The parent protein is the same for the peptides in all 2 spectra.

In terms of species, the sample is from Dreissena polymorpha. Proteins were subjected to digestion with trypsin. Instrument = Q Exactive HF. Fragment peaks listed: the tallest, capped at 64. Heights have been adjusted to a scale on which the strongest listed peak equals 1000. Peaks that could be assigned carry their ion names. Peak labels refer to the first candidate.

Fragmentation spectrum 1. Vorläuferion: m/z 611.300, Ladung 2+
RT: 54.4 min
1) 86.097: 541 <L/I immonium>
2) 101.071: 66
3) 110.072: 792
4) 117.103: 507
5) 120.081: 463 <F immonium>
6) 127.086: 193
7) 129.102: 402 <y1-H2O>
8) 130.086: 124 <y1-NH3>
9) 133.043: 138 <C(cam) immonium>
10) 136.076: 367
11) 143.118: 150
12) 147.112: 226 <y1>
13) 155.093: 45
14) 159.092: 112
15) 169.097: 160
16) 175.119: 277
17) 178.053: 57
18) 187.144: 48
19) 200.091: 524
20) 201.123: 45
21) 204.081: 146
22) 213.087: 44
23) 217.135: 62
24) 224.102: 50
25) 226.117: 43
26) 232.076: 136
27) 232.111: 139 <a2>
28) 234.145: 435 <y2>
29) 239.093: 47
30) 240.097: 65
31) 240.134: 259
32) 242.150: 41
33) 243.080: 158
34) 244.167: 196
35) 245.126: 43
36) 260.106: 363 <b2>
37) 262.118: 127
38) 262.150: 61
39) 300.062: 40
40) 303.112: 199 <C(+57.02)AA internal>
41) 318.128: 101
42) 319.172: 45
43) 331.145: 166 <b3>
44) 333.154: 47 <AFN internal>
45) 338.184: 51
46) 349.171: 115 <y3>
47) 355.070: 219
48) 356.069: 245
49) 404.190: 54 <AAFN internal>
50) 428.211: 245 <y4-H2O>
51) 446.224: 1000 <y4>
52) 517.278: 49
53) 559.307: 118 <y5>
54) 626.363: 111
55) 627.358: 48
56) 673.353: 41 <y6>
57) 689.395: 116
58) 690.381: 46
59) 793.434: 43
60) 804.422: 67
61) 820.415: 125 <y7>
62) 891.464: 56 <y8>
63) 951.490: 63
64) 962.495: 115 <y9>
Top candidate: VC(+57.02)AAFNIPN(+0.98)SK - very high, 99%

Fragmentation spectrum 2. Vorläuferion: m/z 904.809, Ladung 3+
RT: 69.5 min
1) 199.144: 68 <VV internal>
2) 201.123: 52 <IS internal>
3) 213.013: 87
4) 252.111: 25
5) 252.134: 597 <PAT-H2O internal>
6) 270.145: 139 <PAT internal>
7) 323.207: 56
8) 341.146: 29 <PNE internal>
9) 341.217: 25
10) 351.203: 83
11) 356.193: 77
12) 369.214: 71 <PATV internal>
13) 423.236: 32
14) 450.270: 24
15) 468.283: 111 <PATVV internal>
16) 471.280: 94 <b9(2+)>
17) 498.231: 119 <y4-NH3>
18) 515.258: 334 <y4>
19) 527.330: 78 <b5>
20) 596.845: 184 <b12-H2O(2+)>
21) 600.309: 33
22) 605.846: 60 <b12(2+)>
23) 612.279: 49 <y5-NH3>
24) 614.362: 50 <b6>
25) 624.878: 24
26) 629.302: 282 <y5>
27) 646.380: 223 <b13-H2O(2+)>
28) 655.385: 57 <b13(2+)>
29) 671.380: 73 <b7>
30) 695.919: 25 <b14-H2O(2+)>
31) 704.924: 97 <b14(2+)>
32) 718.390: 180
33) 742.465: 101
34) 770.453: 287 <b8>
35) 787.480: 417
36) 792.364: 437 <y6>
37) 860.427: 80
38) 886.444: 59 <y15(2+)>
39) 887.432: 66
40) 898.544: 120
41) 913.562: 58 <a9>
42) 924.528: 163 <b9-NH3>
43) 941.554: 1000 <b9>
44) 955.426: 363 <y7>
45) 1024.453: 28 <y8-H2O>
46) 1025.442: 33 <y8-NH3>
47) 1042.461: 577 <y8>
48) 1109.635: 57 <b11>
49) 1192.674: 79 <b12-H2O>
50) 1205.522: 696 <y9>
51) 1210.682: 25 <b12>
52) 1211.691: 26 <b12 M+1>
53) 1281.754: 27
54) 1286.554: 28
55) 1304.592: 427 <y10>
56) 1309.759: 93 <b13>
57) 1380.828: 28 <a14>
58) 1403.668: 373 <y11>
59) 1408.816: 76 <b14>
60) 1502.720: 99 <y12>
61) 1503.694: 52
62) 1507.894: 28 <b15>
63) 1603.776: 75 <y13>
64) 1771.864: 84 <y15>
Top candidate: RISAVSGVK(+43.01)PATVVVYSYYNPNER - high, 90%

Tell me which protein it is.
Alpha-macroglobulin receptor-binding domain-containing protein (DPMN_108714, A0A9D4K9B6).

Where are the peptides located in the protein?
VCAAFNIPNSK (204-214), RISAVSGVKPATVVVYSYYNPNER (271-294).

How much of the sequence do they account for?
The coverage comes to 35 of 332 residues, or 11%.